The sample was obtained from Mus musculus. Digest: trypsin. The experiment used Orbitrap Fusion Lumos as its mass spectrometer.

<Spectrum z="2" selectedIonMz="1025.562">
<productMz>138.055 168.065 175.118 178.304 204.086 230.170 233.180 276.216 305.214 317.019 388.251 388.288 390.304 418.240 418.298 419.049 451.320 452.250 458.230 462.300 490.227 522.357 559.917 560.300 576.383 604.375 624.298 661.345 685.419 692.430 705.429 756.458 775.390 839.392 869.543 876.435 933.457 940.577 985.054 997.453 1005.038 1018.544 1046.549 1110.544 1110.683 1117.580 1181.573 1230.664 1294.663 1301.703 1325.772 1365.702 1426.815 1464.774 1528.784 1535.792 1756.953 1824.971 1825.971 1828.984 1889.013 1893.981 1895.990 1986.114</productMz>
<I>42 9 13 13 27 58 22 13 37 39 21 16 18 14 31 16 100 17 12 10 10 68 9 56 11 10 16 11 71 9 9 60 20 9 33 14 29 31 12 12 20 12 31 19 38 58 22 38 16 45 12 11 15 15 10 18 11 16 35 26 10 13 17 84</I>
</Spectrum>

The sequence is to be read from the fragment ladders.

Precursor (2+) at m/z 1025.562: neutral mass 2049.109 Da.

Reading from the C-terminal end, the y series starts at water plus a proton (19.018):
y1 451.320: +432.302 = K(+304.21)
y2 522.357: +71.037 = A
y3 685.419: +163.062 = Y
y4 756.458: +71.039 = A
y5 869.543: +113.085 = L/I
y6 940.577: +71.034 = A
y8 1110.683: +170.106 = maybe A + V, or G + L/I; order not shown
y10 1325.772: +215.089 = maybe N + T, or Q + S; order not shown
y11 1426.815: +101.043 = T
Going from the last y ion to the whole peptide (MH+): 623.30 = an unread stretch

Reading the b ions from the N-terminus, with a proton (1.007) as the start:
b1 452.250: +451.243 = M(+15.99) with the terminal +304.21
b3 624.298: +172.048 = maybe D + G; order not shown
b5 839.392: +215.094 = maybe N + T, or Q + S; order not shown
b7 997.453: +158.061 = maybe A + S, or G + T; order not shown
b8 1110.544: +113.091 = L/I
b9 1181.573: +71.029 = A
b10 1294.663: +113.090 = L/I
b11 1365.702: +71.039 = A
Last b ion to whole peptide (MH+, less water): 666.40 = an unread stretch

The complement of y 1325.772 lies 114.04 from b 839.392: N
The complement of y 1110.683 lies 101.05 from b 839.392: T
The complement of y 1110.683 lies 57.01 from b 997.453: G

Combined: [TMTpro]-M[Oxidation]<172.048>TNTGLALAYAK[TMTpro]. These steps give only the mass of each gap. Mass does not tell L from I, so L stands for either.

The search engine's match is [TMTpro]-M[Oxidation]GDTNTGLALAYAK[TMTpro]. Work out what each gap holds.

172.048 Da is GD, whose residues add up to 172.048.
Whole peptide: calculated 2049.106 Da, measured 2049.109.

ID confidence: almost certain
Fragment assignments: {"intact tag": 305.214, "y1": 451.320, "b1": 452.250, "y2": 522.357, "b3-CH4SO": 560.300, "b3": 624.298, "b4-CH4SO": 661.345, "y3": 685.419, "y4": 756.458, "b5-CH4SO": 775.390, "b5": 839.392, "y5": 869.543, "b6-CH4SO": 876.435, "b7-CH4SO": 933.457, "y6": 940.577, "b7": 997.453, "b8-CH4SO": 1046.549, "b8": 1110.544, "y8": 1110.683, "b9-CH4SO": 1117.580, "b9": 1181.573, "b10-CH4SO": 1230.664, "b10": 1294.663, "b11-CH4SO": 1301.703, "y10": 1325.772, "b11": 1365.702, "y11": 1426.815, "b12-CH4SO": 1464.774, "b13-CH4SO": 1535.792}